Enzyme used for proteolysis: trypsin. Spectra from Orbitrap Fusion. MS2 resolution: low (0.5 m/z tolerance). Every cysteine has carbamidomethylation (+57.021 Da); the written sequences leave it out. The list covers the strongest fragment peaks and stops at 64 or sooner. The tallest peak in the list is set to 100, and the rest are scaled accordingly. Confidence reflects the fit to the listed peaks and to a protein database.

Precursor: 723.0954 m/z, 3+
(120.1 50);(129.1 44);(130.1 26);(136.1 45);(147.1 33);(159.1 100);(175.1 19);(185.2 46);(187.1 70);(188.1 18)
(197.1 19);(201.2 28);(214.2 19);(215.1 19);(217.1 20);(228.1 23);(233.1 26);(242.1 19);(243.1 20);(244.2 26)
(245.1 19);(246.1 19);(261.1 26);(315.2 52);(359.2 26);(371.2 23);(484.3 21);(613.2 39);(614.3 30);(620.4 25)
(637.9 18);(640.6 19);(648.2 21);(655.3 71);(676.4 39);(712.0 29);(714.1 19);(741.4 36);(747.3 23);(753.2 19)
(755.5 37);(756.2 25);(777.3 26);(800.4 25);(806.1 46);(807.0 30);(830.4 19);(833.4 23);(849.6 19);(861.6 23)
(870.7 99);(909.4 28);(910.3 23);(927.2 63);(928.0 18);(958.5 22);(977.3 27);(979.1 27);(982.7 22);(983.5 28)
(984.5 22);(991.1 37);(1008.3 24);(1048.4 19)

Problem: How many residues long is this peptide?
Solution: Its length is 21 residues.

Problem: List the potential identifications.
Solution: SVQLETSAAALLNKPVSVLVK
Reliability: 0.99

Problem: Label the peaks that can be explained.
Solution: y1-H2O = 129.1, y1 = 147.1, a2 = 159.1, b2 = 187.1, y2-H2O = 228.1, y2 = 246.1, b3 = 315.2, y3 = 359.2, y13^2 = 676.4, y14^2 = 712.0, b14^2 = 714.1, y7 = 741.4, y15^2 = 755.5, y16^2 = 806.1, y17-H2O^2 = 861.6, y17^2 = 870.7, y18^2 = 927.2, b10 = 958.5, y9 = 983.5, y9 iso1 = 984.5, y19^2 = 991.1